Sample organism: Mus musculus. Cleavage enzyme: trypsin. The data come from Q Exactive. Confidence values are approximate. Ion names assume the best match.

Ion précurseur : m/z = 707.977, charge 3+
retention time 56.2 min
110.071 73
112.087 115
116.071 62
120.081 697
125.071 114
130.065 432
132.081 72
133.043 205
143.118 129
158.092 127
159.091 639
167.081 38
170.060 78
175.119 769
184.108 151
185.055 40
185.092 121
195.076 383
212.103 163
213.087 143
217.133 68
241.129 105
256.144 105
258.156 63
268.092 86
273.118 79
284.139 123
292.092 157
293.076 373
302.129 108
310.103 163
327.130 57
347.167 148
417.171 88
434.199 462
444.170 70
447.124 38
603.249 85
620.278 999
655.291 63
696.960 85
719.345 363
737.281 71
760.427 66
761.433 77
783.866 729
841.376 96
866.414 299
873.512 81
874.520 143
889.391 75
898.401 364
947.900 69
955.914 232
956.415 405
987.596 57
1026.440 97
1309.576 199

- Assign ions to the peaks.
  175.119 = y1, 347.167 = y3, 434.199 = y4, 620.278 = y5, 719.345 = y6, 866.414 = y7, 1026.440 = y8, 1309.576 = y10, 655.291 = y10++, 783.866 = y12++, 841.376 = y13++, 898.401 = y14++, 955.914 = y15++, 212.103 = b2, 327.130 = b3, 158.092 = y1-NH3, 273.118 = y2-NH3, 417.171 = y4-NH3, 603.249 = y5-NH3, 302.129 = y5-NH3++, 889.391 = y14-H2O++, 195.076 = b2-NH3, 310.103 = b3-NH3, 184.108 = a2, 185.092 = internal-PD-CO, 213.087 = internal-PD, 256.144 = internal-PW-CO, 258.156 = internal-TR, 284.139 = internal-PW, 444.170 = internal-PWC[Carbamidomethyl], 112.087 = imm(R-NH3), 120.081 = imm(F), 133.043 = imm(C(cam)), 159.091 = imm(W), 956.415 = y15++ 13C

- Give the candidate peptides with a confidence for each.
  NPDNDTRPWC[Carbamidomethyl]FVWSGDR
Certainty: firm

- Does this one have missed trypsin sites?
  Count: 0.

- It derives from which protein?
  Coagulation factor XII (F12, Q80YC5), residues 268 to 284.

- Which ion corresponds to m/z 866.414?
  The signal at m/z 866.414 corresponds to y7, namely the last 7 residues (FVWSGDR), charge 1+.